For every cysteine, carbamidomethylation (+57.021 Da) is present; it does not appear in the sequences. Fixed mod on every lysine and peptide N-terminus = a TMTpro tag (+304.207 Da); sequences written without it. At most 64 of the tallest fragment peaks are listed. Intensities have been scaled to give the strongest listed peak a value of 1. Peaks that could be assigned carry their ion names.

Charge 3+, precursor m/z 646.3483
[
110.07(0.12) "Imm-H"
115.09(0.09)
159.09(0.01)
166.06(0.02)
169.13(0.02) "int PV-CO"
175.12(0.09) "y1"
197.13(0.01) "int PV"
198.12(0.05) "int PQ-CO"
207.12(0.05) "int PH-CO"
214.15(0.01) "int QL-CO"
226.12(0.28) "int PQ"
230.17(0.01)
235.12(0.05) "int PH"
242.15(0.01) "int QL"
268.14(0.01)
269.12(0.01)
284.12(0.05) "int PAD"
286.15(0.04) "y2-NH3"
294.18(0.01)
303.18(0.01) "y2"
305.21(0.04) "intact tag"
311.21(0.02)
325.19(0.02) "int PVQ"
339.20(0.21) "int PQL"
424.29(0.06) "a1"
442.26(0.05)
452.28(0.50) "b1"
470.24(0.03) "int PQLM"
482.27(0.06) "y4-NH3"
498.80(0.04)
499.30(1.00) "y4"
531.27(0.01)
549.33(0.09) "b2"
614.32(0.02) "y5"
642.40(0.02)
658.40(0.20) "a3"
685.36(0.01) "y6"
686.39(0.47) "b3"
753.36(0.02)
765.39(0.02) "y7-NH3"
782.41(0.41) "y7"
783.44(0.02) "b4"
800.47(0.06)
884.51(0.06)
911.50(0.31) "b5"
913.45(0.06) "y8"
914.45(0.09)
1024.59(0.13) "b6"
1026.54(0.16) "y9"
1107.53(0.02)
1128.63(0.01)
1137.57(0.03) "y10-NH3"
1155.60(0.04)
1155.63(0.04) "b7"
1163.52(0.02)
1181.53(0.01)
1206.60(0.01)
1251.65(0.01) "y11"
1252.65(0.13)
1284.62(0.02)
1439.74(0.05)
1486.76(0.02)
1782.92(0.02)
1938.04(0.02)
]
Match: FPHPQLMPADPVQR - firm, 99%
Formula: C82[13C]7H138N22[15N]2O22S; Mass error: -4.3 ppm; Matched intensity: 84%; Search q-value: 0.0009; Precursor neutral mass: 1936.023 Da; Stretches of unproven order: P11-V12

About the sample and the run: Digestion enzyme: trypsin. Measurements were performed with Orbitrap Exploris 480 as the instrument. Peaks come from MaxQuant's processed lists, in which most multiply charged fragments are given as 1+.